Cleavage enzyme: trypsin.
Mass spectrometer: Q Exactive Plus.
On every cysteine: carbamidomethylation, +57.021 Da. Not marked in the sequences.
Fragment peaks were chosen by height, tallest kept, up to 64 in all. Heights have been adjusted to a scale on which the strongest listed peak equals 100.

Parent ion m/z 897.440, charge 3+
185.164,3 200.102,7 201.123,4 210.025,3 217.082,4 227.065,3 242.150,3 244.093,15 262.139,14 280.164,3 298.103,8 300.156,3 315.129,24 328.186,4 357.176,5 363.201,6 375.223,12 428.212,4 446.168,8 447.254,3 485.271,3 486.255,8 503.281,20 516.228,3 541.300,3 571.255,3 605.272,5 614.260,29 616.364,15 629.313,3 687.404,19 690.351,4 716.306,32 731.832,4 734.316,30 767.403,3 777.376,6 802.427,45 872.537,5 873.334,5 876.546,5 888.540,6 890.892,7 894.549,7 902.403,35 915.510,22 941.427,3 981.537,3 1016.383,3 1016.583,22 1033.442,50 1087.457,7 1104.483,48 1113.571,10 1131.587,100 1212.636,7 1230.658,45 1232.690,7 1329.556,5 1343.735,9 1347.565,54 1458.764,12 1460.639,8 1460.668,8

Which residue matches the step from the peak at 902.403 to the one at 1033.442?
With a residue mass of 131.040, methionine (M) matches the gap of 131.039.

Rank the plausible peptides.
1. EPVMNYPAMAQDLVDTLDALQIDK (confidence 95%)

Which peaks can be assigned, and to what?
1131.587 is y10 | 1347.565 is b12 | 1033.442 is b9 | 1104.483 is b10 | 1230.658 is y11 | 802.427 is y7 | 902.403 is b8 | 716.306 is b6-H2O | 734.316 is b6 | 614.260 is int PAMAQD | 315.129 is int AQD | 915.510 is y8 | 503.281 is y4 | 687.404 is y6 | 244.093 is int QD | 616.364 is y5 | 262.139 is y2 | 375.223 is y3 | 1458.764 is y13 | 1113.571 is y10-H2O | 1343.735 is y12 | 446.168 is int MAQD | 486.255 is y4-NH3 | 1087.457 is b10-NH3 | 200.102 is int AQ | 1212.636 is y11-H2O | 605.272 is int PVMNY | 1329.556 is b12-H2O | 357.176 is int QDL | 428.212 is int AQDL | 328.186 is int DLV | 217.082 is int DT | 485.271 is y4-H2O | 571.255 is b5 | 242.150 is int LQ | 300.156 is int LDA

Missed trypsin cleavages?
None were missed.

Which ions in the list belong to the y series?
y2, y3, y4, y5, y6, y7, y8, y10, y11, y12 and y13.

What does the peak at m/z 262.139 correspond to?
The identity of the m/z 262.139 peak is y2: the last 2 residues (DK), charge 1+.